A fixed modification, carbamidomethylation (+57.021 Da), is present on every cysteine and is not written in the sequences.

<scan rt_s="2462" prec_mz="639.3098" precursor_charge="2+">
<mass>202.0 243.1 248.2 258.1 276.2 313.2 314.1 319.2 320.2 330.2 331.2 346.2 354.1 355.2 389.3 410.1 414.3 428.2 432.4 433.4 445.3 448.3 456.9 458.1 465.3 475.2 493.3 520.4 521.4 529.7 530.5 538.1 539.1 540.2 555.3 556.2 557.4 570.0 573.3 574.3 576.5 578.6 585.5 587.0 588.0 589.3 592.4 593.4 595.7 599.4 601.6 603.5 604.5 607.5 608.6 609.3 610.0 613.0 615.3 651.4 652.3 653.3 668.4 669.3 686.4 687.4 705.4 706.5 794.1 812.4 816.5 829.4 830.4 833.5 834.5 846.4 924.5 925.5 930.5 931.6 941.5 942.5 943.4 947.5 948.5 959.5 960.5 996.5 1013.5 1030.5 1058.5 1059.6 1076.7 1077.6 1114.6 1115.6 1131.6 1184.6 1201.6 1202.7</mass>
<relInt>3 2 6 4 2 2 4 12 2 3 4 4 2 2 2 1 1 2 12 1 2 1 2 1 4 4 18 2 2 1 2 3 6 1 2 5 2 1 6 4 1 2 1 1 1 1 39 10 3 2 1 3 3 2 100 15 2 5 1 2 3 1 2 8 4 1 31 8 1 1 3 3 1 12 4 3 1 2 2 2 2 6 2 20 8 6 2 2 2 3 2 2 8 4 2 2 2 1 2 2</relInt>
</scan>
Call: SNENQLCIATK (99%)
PTMs: only the fixed ones; Calculated mass: 1276.6082 Da; Error: -2.4 ppm; Matched intensity: 49%; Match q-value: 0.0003; Protein's organism: Mesomycoplasma hyopneumoniae; Neutral mass: 1276.605 Da
Ions assigned: y2 = 248.2, y3 = 319.2, y4 = 432.4, y5 = 592.4, y6 = 705.4, y7 = 833.5, y8 = 947.5, y9 = 1076.7, b2 = 202.0, b3 = 331.2, b4 = 445.3, b5 = 573.3, b6 = 686.4, b7 = 846.4, b8 = 959.5, b9 = 1030.5, b10 = 1131.6, y7-NH3 = 816.5, y9-NH3 = 1059.6, b3-NH3 = 314.1, b5-NH3 = 556.2, b6-NH3 = 669.3, b7-NH3 = 829.4, b8-NH3 = 942.5, b9-NH3 = 1013.5, b10-NH3 = 1114.6, y4 iso1 = 433.4, b5-NH3 iso1 = 557.4, y5 iso1 = 593.4, y6 iso1 = 706.5, b7-NH3 iso1 = 830.4, y7 iso1 = 834.5, b8-NH3 iso1 = 943.4, y8 iso1 = 948.5, b8 iso1 = 960.5, y9 iso1 = 1077.6, b10-NH3 iso1 = 1115.6

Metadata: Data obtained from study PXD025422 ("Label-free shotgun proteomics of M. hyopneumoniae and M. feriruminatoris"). The study covers Mesomycoplasma hyopneumoniae 232 and Mycoplasma feriruminatoris. Whole-proteome label-free shotgun comparison of a slow-growing mycoplasma (M. hyopneumoniae) and a fast-growing one (M. feriruminatoris) to study proteome features linked to growth rate. Cells of each species were grown in their own medium, lysed with urea or SDS buffer, with two biological replicates per condition and species. Conditions of this sample: strain: 232; material: cells; medium: Hayflick medium without glucose with 0.5% sodium pyruvate; time: 48 h growth. The protein sample was treated with trypsin for digestion. How were the spectra acquired? On LTQ Orbitrap Velos, using CID. MS2 resolution: low (0.5 m/z tolerance).